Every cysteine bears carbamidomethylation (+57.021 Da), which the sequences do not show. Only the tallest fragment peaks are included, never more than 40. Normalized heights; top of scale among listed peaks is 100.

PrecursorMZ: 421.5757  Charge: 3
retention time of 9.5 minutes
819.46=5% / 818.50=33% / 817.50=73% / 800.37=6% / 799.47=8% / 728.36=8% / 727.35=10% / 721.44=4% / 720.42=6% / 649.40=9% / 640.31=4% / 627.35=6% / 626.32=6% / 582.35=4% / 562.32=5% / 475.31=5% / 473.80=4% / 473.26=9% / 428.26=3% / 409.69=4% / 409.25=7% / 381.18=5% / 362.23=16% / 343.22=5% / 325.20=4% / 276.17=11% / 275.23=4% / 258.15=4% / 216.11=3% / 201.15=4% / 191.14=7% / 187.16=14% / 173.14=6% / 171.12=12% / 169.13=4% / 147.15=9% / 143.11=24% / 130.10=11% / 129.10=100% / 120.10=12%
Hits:
  VAFKPASSISQK (prob. 0.99)
Modifications: none
Matched intensity: 74%
Bond coverage: 11 of 11
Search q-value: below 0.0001
Taxon: Nitrosopumilus maritimus
Neutral mass: 1261.705 Da
Residues whose order the peaks leave open: none
Peak assignments: 120.10 = imm(F) | 129.10 = y1-H2O | 143.11 = a2 | 147.15 = y1 | 171.12 = b2 | 258.15 = y2-NH3 | 275.23 = y2 | 325.20 = y6 2+ | 362.23 = y3 | 409.25 = y8 2+ | 428.26 = b4-H2O | 473.26 = y9 2+ | 475.31 = y4 | 562.32 = y5 | 582.35 = y11 2+ | 649.40 = y6 | 720.42 = y7 | 799.47 = y8-H2O | 817.50 = y8 | 818.50 = y8 isotope

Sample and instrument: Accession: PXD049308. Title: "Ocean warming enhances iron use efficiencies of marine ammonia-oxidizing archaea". The biological source of the sample is Nitrosopumilus maritimus SCM1. Conditions of this sample: strain: SCM1; material: whole cells; medium: trace metal clean medium with 1 mM ammonia. Protease for the digest: trypsin. For these measurements the instrument was Orbitrap Fusion. Fragments were measured at unit resolution, so match them within 0.5 m/z.